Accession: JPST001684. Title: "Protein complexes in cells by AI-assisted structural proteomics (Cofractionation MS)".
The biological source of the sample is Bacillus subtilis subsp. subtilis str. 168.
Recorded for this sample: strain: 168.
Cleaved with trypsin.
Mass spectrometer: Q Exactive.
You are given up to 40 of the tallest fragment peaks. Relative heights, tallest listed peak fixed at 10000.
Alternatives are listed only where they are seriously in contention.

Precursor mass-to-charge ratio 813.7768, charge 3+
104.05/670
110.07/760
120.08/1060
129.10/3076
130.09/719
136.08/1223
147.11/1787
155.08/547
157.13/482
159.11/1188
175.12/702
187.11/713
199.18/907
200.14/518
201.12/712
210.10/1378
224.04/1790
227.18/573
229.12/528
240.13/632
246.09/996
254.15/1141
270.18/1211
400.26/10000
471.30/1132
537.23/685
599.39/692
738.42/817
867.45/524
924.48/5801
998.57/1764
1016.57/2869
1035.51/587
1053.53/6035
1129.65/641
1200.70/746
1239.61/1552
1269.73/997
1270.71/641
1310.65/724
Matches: {"KLLMLTTGGTIASVEGEN(-nh3)GLAPGVK": "tentative, 40%", "anything else": "tentative, 60%"}
Peak labels:
104.05/670 imm. M
110.07/760 n/a
120.08/1060 n/a
129.10/3076 y1-H2O
130.09/719 y1-NH3
136.08/1223 n/a
147.11/1787 y1
155.08/547 internal PG
157.13/482 n/a
159.11/1188 internal SV-CO
175.12/702 n/a
187.11/713 internal SV
199.18/907 internal LL-CO
200.14/518 n/a
201.12/712 internal VE-CO
210.10/1378 n/a
224.04/1790 n/a
227.18/573 internal LL
229.12/528 internal VE
240.13/632 n/a
246.09/996 n/a
254.15/1141 internal PGV
270.18/1211 n/a
400.26/10000 y4
471.30/1132 y5
537.23/685 n/a
599.39/692 b5
738.42/817 y8
867.45/524 y9
924.48/5801 y10
998.57/1764 b10-H2O
1016.57/2869 b10
1035.51/587 y11-H2O
1053.53/6035 y11
1129.65/641 b11
1200.70/746 b12
1239.61/1552 y13
1269.73/997 b13-H2O
1270.71/641 b13-NH3
1310.65/724 y14